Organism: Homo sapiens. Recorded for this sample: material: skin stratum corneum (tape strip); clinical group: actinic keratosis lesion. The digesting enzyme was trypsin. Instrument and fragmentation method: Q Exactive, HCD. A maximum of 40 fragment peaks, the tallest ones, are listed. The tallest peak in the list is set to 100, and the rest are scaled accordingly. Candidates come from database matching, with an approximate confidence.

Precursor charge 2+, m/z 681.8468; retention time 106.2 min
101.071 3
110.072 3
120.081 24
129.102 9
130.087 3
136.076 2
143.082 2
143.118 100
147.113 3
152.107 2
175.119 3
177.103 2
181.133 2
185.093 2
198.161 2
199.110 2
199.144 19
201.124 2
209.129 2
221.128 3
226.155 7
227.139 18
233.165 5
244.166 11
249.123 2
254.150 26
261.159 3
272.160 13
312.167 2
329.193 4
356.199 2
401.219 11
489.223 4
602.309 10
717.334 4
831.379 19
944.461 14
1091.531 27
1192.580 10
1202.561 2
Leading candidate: (+57.02)-LTFINDLC(+57.02)GPR (confidence 85%)
Modified residues: carbamidomethylation on the N-terminus and carbamidomethylation on C8; Formula: C59H95N17O18S; Calculated mass: 1361.6762 Da; Precursor error: +2.1 ppm; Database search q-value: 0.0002; Source protein: Extracellular matrix protein 1 (ECM1, Q16610); Organism: Homo sapiens; Neutral mass: 1361.679 Da; Order taken from the database: G9-P10
Fragment matches:
- imm F, 120.081
- a1+, 143.118
- y1+, 175.119
- TF-CO internal, 221.128
- FI-CO internal, 233.165
- a2+, 244.166
- TF internal, 249.123
- b2-H2O+, 254.150
- FI internal, 261.159
- b2+, 272.160
- y3-NH3+, 312.167
- y3+, 329.193
- b3-H2O+, 401.219
- y4+, 489.223
- y5+, 602.309
- y6+, 717.334
- y7+, 831.379
- y8+, 944.461
- y10+, 1192.580